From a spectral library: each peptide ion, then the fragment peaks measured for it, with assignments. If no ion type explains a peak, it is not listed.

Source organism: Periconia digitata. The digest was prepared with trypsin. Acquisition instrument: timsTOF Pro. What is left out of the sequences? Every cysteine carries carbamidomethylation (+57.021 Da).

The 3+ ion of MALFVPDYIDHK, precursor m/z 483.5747
Peak: 284.167 / 2 [y2]
Peak: 316.165 / 4 [b3]
Peak: 332.193 / 8 [internal ALF]
Peak: 338.178 / 1 [y5++]
Peak: 395.686 / 2 [y6++]
Peak: 399.189 / 5 [y3]
Peak: 463.235 / 7 [b4]
Peak: 494.261 / 2 [y4-H2O]
Peak: 512.276 / 3 [y4]
Peak: 562.293 / 3 [b5]
Peak: 623.819 / 1 [y10++]
Peak: 657.327 / 2 [y5-H2O]
Peak: 675.341 / 18 [y5]
Peak: 741.313 / 9 [internal PDYIDH]
Peak: 756.354 / 1 [b7-H2O]
Peak: 772.353 / 4 [y6-H2O]
Peak: 790.370 / 16 [y6]
Peak: 869.410 / 5 [y7-H2O]
Peak: 887.417 / 100 [y7]
Peak: 969.477 / 2 [y8-NH3]
Peak: 986.493 / 9 [y8]
How sure: 99%